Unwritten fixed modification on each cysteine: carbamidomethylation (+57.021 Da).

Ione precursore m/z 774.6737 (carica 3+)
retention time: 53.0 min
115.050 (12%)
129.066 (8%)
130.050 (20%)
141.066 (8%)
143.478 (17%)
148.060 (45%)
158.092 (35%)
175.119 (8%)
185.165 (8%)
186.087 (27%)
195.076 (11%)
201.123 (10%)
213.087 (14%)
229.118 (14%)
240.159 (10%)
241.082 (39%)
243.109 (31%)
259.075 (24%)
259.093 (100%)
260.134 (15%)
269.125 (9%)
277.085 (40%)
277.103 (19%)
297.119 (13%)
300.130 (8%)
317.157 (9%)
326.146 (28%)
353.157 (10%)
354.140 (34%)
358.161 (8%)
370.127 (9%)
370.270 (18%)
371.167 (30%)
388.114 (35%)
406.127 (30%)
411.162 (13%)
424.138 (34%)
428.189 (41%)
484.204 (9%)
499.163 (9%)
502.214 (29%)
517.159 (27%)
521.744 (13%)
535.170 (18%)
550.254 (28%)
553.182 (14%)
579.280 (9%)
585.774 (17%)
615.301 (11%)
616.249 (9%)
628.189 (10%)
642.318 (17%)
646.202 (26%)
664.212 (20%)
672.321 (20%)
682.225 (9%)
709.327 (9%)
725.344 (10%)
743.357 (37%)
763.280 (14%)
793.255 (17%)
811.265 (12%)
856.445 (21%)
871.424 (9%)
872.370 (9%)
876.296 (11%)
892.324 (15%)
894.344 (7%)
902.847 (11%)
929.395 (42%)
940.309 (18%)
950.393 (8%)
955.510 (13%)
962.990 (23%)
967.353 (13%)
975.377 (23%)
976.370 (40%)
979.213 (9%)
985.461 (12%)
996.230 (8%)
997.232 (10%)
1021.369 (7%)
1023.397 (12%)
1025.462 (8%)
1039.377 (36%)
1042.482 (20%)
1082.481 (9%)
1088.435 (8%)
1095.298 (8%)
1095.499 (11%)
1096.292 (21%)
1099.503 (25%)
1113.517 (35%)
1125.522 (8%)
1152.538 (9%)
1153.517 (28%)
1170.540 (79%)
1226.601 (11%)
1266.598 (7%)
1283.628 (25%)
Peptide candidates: unknown
Precursor neutral mass: 2320.999 Da

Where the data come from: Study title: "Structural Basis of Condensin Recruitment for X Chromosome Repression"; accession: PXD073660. The sample was sourced from Caenorhabditis elegans. The sample: treatment: BS3 cross-linking; dose: 0.5 mM BS3; extract: in-gel trypsin digest of cross-linked bands. Proteolysis: trypsin. Instrument used: Orbitrap Ascend.